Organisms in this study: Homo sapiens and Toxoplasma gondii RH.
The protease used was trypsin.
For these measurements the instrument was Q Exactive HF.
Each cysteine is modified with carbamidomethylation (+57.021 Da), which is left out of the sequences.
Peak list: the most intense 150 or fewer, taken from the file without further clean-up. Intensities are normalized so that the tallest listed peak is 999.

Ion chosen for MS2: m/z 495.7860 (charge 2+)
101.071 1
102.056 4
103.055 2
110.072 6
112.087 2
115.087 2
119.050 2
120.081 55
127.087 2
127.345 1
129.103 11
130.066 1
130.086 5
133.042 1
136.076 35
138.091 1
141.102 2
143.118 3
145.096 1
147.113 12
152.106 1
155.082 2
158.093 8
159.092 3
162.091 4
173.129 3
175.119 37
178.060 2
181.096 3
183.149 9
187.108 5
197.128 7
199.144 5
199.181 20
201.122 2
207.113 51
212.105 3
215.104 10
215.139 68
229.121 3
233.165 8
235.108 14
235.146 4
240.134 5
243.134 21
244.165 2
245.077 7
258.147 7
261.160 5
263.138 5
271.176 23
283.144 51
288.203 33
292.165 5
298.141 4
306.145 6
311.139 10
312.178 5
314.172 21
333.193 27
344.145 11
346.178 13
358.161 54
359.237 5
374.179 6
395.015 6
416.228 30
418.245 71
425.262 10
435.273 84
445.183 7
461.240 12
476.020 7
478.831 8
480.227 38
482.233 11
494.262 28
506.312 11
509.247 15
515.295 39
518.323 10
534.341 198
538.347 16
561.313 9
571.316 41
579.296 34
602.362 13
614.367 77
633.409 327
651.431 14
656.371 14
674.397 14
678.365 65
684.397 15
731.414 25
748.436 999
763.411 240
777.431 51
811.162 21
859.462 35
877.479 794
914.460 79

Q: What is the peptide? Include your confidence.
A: IEDVVFLR
Conf.: high, 99%

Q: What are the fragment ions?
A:
175.12,y1
288.20,y2
435.27,y3
534.34,y4
633.41,y5
748.44,y6
877.48,y7
243.13,b2
358.16,b3
158.09,y1-NH3
271.18,y2-NH3
418.25,y3-NH3
731.41,y6-NH3
859.46,y7-H2O
215.14,a2
187.11,DV-CO internal
199.14,VV internal
215.10,DV internal
233.17,FL-CO internal
245.08,ED internal
261.16,FL internal
314.17,DVV internal
344.15,EDV internal
461.24,DVVF internal
102.06,imm(E)
112.09,imm(R-NH3)
120.08,imm(F)

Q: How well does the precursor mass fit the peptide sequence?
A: With a calculated m/z of 495.7846, the error comes to +2.9 ppm.

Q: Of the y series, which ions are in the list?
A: y1, y2, y3, y4, y5, y6 and y7.

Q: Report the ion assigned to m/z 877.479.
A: The identity of the m/z 877.479 peak is y7: the last 7 residues (EDVVFLR), charge 1+.